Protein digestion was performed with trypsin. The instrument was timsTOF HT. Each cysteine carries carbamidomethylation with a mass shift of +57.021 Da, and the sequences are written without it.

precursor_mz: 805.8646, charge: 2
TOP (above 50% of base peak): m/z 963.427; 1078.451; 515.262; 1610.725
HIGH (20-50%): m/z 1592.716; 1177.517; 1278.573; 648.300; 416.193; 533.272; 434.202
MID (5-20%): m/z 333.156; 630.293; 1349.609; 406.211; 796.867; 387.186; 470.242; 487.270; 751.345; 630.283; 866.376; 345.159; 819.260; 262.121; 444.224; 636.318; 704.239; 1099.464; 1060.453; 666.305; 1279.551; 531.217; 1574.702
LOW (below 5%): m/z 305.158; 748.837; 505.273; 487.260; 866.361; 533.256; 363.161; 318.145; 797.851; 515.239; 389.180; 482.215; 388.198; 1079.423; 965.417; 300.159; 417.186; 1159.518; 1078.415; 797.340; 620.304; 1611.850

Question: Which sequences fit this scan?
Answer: GGFATVDPDDSSSDIK (confidence 99%)

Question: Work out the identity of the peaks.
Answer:
636.318 y6
751.345 y7 +D
866.376 y8 +D
963.427 y9 +P
482.215 y9++
1078.451 y10 +D
1177.517 y11 +V
1278.573 y12 +T
1349.609 y13 +A
748.837 y14++ +F
262.121 b3 +GGF
333.156 b4 +A
434.202 b5 +T
533.272 b6 +V
648.300 b7 +D
1060.453 y10-H2O
531.217 y10-NH3++
1159.518 y11-H2O
666.305 y13-H2O++
416.193 b5-H2O
515.262 b6-H2O
630.293 b7-H2O
305.158 a4
406.211 a5
620.304 a7
796.867 p-H2O++
797.340 p-NH3++
1610.725 p
387.186 int. ATVD

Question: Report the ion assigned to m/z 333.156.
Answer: m/z 333.156 is identified as b4, representing the first 4 residues (GGFA), charge 1+.

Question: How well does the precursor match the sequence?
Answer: Theoretical m/z 805.8627; mass error +2.4 ppm.

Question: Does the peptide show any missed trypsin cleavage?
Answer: No missed sites.